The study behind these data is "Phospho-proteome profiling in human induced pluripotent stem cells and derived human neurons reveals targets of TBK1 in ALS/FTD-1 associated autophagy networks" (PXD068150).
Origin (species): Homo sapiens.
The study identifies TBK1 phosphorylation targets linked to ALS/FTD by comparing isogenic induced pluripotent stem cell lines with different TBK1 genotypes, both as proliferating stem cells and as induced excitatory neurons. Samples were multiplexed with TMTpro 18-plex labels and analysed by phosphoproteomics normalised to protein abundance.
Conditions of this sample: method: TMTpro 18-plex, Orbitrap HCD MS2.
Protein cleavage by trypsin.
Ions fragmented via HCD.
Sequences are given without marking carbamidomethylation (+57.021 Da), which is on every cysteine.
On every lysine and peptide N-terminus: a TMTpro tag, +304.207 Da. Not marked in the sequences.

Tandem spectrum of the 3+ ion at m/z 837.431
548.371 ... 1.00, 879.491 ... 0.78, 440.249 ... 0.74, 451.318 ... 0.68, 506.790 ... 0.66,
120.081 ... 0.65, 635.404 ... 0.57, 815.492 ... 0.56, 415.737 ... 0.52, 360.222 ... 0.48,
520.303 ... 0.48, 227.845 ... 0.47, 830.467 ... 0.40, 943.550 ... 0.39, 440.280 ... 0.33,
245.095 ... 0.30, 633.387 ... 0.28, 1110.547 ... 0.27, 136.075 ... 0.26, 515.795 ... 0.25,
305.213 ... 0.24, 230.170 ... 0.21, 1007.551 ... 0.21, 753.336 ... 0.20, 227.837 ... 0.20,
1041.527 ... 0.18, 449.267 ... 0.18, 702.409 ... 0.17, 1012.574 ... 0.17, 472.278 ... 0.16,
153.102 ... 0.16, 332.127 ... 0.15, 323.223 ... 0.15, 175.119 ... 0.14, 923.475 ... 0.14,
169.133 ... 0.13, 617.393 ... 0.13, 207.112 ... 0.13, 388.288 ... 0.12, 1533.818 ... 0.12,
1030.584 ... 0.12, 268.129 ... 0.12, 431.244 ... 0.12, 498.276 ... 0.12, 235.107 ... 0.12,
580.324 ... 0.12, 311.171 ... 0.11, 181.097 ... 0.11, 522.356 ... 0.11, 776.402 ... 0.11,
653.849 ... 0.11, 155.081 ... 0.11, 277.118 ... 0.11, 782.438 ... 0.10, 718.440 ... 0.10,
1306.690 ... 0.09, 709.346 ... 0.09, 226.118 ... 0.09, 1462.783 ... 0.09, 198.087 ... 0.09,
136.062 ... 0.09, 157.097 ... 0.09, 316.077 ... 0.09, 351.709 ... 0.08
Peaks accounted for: 451.318 [y1], 548.371 [y2], 635.404 [y3], 782.438 [y4], 879.491 [y5], 440.249 [y5++], 1007.551 [y7], 449.267 [b2], 520.303 [b3], 633.387 [b4], 1041.527 [b7], 617.393 [y3-H2O], 718.440 [y4-CH4SO], 815.492 [y5-CH4SO], 431.244 [y5-H2O++], 702.409 [b5-H3PO4], 830.467 [b6-H3PO4], 943.550 [b7-H3PO4], 1030.584 [b8-H3PO4], 1110.547 [b8-H2O], 1306.690 [b10-H3PO4], 1462.783 [b12-H3PO4], 1533.818 [b13-H3PO4], 157.097 [int(VG)], 207.112 [int(SF-CO)], 226.118 [int(GAP)], 235.107 [int(SF)], 245.095 [int(PM(ox))], 277.118 [int(FE)], 332.127 [int(PM(ox)S)], 120.081 [imm(F)], 305.213 [cleaved tag]
Best candidate: GSALS(ph)QLSFEVGAPM(ox)SPK, probability 99%
Modified residues: phosphorylation on S5 and oxidation on M15
Chemical formula: C95[13C]14H179N22[15N]4O36PS
Explained intensity: 61%
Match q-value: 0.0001
Protein: Zinc finger protein 462 (ZNF462, Q96JM2)
Protein positions: 1075-1092
Measured neutral mass: 2509.271 Da